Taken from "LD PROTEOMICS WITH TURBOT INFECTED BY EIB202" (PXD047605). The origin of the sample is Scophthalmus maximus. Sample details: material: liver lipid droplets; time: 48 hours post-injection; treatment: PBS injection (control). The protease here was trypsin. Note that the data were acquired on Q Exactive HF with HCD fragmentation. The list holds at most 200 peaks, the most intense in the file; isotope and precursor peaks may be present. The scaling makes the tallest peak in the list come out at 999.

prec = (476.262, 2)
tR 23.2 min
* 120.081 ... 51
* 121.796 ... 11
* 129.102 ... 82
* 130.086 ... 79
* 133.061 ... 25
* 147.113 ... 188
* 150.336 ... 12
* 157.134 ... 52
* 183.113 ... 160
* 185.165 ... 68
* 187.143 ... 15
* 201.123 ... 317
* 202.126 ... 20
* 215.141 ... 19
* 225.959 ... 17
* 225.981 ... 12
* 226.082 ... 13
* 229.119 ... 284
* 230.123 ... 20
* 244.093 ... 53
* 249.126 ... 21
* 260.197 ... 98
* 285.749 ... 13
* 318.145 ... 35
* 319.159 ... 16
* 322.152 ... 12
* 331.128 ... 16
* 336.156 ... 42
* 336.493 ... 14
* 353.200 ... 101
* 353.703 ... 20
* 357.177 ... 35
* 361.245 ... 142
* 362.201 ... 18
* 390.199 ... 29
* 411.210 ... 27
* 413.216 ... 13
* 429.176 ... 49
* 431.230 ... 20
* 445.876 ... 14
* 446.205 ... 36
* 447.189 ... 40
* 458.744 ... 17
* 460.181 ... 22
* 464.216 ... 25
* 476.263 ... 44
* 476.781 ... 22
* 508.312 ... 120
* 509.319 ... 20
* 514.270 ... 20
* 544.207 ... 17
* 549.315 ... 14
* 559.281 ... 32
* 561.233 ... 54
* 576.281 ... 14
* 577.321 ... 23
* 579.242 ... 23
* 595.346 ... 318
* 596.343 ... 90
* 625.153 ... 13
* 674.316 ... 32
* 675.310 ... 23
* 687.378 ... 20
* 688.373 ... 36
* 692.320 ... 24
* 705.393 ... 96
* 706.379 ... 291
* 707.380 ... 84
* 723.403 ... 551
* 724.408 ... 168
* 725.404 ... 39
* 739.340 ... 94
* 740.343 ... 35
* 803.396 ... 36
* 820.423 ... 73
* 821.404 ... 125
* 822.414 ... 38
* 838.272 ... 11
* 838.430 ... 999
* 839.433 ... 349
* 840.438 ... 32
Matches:
* LDQSFTIK, 99%
Monoisotopic mass: 950.5073 Da | Backbone bonds with an ion: 7 of 7 | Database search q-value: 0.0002 | Observed mass: 950.509 Da | Order taken from the database: none
Annotated peaks: imm. F at 120.081, y1-H2O at 129.102, y1-NH3 at 130.086, y1 at 147.113, int TI-CO at 187.143, a2 at 201.123, a2 M+1 at 202.126, int TI at 215.141, b2 at 229.119, b2 M+1 at 230.123, int DQ at 244.093, y2 at 260.197, int SFT-H2O at 318.145, int DQS at 331.128, int SFT at 336.156, y6-H2O 2+ at 353.200, y6-H2O 2+ M+1 at 353.703, b3 at 357.177, y3 at 361.245, y6 2+ at 362.201, y7-NH3 2+ at 411.210, int QSFT at 464.216, parent 2+ at 476.263, y4 at 508.312, y4 M+1 at 509.319, y5 at 595.346, b6-H2O at 674.316, b6 at 692.320, y6-H2O at 705.393, y6-NH3 at 706.379, y6-NH3 M+1 at 707.380, y6 at 723.403, y6 M+1 at 724.408, y7-H2O at 820.423, y7-NH3 at 821.404, y7-NH3 M+1 at 822.414, y7 at 838.430, y7 M+1 at 839.433, y7 M+2 at 840.438
Probable second peptide in the scan: IVYWAGDK (2+, m/z 476.25): y3 at 319.159, y4 at 390.199, y5 at 576.281, y6 at 739.340